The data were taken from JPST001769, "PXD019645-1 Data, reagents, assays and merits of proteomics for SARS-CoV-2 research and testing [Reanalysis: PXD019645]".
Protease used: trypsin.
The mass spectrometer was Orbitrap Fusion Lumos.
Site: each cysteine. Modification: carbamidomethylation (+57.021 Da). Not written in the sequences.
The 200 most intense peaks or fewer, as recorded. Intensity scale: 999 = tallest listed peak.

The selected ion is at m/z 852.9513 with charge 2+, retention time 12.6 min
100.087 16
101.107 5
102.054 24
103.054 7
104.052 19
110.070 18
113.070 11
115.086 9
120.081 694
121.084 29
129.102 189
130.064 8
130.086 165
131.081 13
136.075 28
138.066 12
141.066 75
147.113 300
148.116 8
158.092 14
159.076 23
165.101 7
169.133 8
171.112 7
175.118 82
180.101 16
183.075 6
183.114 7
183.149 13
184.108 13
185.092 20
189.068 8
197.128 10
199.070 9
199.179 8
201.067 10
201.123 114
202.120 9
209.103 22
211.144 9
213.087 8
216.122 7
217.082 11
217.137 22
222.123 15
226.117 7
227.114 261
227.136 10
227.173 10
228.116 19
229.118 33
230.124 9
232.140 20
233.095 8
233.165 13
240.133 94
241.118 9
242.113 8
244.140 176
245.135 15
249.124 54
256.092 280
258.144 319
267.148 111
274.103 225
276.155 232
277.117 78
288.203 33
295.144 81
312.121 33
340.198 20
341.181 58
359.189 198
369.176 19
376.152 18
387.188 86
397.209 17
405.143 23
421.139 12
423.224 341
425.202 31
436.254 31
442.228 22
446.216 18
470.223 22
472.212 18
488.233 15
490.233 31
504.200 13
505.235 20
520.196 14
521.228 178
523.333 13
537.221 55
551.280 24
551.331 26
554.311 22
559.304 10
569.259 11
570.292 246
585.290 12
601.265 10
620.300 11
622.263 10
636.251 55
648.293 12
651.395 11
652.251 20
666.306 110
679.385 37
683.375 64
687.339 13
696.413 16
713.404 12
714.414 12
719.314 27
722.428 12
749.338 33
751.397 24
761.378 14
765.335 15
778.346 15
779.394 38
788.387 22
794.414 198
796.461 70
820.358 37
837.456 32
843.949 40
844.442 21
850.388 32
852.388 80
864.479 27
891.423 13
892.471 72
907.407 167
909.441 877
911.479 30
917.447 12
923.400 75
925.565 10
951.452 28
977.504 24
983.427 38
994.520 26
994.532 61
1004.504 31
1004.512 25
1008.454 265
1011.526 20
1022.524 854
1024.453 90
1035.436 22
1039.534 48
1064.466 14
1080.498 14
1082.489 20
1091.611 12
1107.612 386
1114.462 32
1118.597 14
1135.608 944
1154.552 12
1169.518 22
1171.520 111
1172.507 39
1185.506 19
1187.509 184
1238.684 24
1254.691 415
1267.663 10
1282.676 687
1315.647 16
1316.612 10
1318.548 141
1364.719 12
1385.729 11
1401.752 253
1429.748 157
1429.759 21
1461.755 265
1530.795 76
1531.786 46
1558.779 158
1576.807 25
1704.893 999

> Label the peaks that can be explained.
y1 +K	147.113
y2 +E	276.155
y3 +F	423.224
y4 +F	570.292
y5 +L	683.375
y6 +L	796.461
y7 +D	911.479
y10 +LQD	1267.663
y11 +P	1364.719
y12 +P	1461.755
b2 +SR	244.140
b5 +PPL	551.331
b6 +Q	679.385
b7 +D	794.414
b8 +D	909.441
b9 +L	1022.524
b10 +L	1135.608
b11 +F	1282.676
b12 +F	1429.748
b13 +E	1558.779
y1-H2O	129.102
y1-NH3	130.086
y2-H2O	258.144
b2-NH3	227.114
b8-H2O	891.423
b8-H2O^2	446.216
b9-H2O	1004.512
b10-H2O^2	559.304
a5	523.333
a6	651.395
a9	994.532
a10	1107.612
a12	1401.752
a13	1530.795
parent-H2O^2	843.949
parent	1704.893
int. PL-CO	183.149
int. LL-CO	199.179
int. DL-CO	201.123
int. PL	211.144
int. LL	227.173
int. DL	229.118
int. FE-CO	249.124
int. FF-CO	267.148
int. FE	277.117
int. FF	295.144
int. PPLQ	436.254
int. PPLQD	551.280
int. PLQDD	569.259
int. PPLQDD	666.306
imm. K	101.107
imm. E	102.054
imm. F	120.081
imm. F isotope	121.084
y1 isotope	148.116
b2-NH3 isotope	228.116
int. DL isotope	230.124
a13 isotope	1531.786

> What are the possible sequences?
SRPPLQDDLLFFEK, confident, 99%

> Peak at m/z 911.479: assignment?
The peak at m/z 911.479 belongs to y7, i.e. the last 7 residues (DLLFFEK), charge 1+.

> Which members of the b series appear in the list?
b2, b5, b6, b7, b8, b9, b10, b11, b12 and b13.

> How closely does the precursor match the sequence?
The m/z calculates to 852.9514, so the error is -0.1 ppm.

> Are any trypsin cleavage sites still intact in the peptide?
Zero missed sites.